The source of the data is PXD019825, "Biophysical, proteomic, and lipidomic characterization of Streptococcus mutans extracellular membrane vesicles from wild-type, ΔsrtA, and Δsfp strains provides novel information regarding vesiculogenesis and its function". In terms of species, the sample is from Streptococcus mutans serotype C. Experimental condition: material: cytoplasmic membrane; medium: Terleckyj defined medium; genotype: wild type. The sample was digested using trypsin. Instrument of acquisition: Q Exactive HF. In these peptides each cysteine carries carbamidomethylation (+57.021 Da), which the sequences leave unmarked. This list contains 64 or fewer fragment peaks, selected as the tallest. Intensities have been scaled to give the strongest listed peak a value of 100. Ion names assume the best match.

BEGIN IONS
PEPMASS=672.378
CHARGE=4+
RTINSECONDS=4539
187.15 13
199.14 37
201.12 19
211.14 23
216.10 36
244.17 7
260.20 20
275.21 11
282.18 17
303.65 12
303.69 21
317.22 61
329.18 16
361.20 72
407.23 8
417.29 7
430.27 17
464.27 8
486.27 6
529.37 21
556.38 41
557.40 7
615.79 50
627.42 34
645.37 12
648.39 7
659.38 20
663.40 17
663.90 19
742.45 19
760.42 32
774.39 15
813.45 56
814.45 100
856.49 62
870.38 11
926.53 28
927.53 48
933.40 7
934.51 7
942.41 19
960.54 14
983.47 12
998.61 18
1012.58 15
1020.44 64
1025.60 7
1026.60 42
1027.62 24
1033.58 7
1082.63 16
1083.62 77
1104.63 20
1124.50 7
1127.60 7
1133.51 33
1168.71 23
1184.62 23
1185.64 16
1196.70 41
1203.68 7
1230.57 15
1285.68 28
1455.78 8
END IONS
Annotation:
m/z 275.21: y2 +KK
m/z 556.38: y5 +PAL
m/z 627.42: y6 +A
m/z 742.45: y7 +D
m/z 856.49: y8 +N
m/z 1012.58: y10 +GV
m/z 1127.60: y11 +D
m/z 1184.62: y12 +G
m/z 1285.68: y13 +T
m/z 1455.78: y15 +AV
m/z 199.14: b2 +VV
m/z 1033.58: b10
m/z 1185.64: y24-17(2+)
m/z 282.18: b3-18
m/z 329.18: int. TNL
Proposed sequence: VVTNLQALGHVVAVTGDGVNDAPALKK
Est. probability: 90%
Modifications: none | Molecular formula: C118H200N34O37 | Matched intensity: 22% | Bonds covered: 12 of 26 | Organism: Streptococcus mutans | Residues the ladder does not order: T3-H10, A13-V14, G18-V19, P23-L25
Probable co-eluting peptide: RVTEVLDLVGLK, 2+, precursor 671.41. Ions: y2 260.20, y3 317.22, b4 486.27, y5 529.37, b7 813.45, b8 926.53, b9 1025.60